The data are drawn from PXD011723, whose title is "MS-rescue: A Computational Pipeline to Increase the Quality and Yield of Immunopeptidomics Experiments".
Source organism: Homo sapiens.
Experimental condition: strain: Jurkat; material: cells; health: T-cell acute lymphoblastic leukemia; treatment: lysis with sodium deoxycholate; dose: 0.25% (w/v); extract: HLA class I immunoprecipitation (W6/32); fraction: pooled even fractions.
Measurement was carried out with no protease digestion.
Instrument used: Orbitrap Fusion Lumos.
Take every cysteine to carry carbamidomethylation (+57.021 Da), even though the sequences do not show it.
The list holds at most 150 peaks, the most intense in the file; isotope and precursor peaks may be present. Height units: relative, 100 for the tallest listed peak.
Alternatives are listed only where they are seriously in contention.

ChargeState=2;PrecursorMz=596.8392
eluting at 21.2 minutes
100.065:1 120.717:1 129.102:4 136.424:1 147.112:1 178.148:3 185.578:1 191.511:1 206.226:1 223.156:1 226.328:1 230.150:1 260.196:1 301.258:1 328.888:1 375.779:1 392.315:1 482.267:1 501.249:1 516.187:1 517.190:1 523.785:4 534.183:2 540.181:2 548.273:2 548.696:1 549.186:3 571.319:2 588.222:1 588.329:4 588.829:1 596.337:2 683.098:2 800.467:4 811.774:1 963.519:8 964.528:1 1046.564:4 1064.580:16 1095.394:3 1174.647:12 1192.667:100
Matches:
1. KTYTKSSHLK: almost certain
Theoretical neutral mass: 1191.6612 Da
Mass error: +2.2 ppm
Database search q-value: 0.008
Precursor neutral mass: 1191.664 Da
Stretches of unproven order: T4-K5, S6-H8
Marked peaks:
| m/z | ion |
|---|---|
| 1192.667 | precursor |
| 1064.580 | y9 |
| 963.519 | y8 |
| 588.329 | precursor-NH3²⁺ |
| 523.785 | b9²⁺ |
| 129.102 | y1-H2O |
| 800.467 | y7 |
| 1046.564 | b9 |
| 571.319 | y5 |
| 147.112 | y1 |
| 482.267 | y8²⁺ |
| 260.196 | y2 |
| 230.150 | b2 |
| 588.829 | precursor-NH3²⁺ 13C |
| 964.528 | y8 13C |